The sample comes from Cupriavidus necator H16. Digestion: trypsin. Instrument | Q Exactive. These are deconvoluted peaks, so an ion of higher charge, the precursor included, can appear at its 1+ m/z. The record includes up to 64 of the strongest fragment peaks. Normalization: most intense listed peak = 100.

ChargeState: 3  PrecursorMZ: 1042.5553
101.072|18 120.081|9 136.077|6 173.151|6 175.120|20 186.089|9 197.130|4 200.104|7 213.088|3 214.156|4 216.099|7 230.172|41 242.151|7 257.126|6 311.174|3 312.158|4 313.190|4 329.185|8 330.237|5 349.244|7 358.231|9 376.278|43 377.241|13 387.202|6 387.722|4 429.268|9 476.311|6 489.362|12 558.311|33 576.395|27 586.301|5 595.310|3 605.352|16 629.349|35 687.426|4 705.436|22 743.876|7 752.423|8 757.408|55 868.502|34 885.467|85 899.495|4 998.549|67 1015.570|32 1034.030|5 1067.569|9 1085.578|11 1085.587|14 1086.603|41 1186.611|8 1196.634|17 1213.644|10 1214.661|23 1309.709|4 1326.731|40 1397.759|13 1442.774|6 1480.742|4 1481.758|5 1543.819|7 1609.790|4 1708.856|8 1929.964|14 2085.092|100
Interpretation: [TMT6plex]-QAEAQQLSQLAGQTDLQAFYESLK[TMT6plex] - secure, 99%
Modifications: a TMT 6/10/11-plex tag on the N-terminus and a TMT 6/10/11-plex tag on K24
Calculated monoisotopic mass: 3124.6446 Da
Precursor mass error: -0.2 ppm
Intensity explained: 72%
Bonds covered: 21 of 23
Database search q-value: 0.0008
Source protein: Periplasmic chaperone PpiD (H16_A1499, Q0KBJ0)
Protein's organism: Cupriavidus necator
Stretches of unproven order: G12-Q13, D15-L16
Explained peaks:
| m/z | ion |
|---|---|
| 101.072 | imm Q |
| 120.081 | imm F |
| 136.077 | imm Y |
| 186.089 | GQ internal |
| 200.104 | AQ internal |
| 214.156 | QL-CO internal |
| 216.099 | SQ internal |
| 230.172 | intact tag |
| 242.151 | QL internal |
| 257.126 | QQ internal |
| 311.174 | QLS-H2O internal |
| 313.190 | QLA internal |
| 329.185 | QLS internal |
| 330.237 | a1 |
| 358.231 | b1 |
| 376.278 | y1 |
| 429.268 | b2 |
| 489.362 | y2 |
| 558.311 | b3 |
| 576.395 | y3 |
| 629.349 | b4 |
| 687.426 | y4-H2O |
| 705.436 | y4 |
| 757.408 | b5 |
| 868.502 | y5 |
| 885.467 | b6 |
| 998.549 | b7 |
| 1015.570 | y6 |
| 1067.569 | b8-H2O |
| 1085.578 | b8 |
| 1086.603 | y7 |
| 1213.644 | b9 |
| 1214.661 | y8 |
| 1309.709 | b10-NH3 |
| 1326.731 | b10 |
| 1397.759 | b11 |
| 1442.774 | y10 |
| 1543.819 | y11 |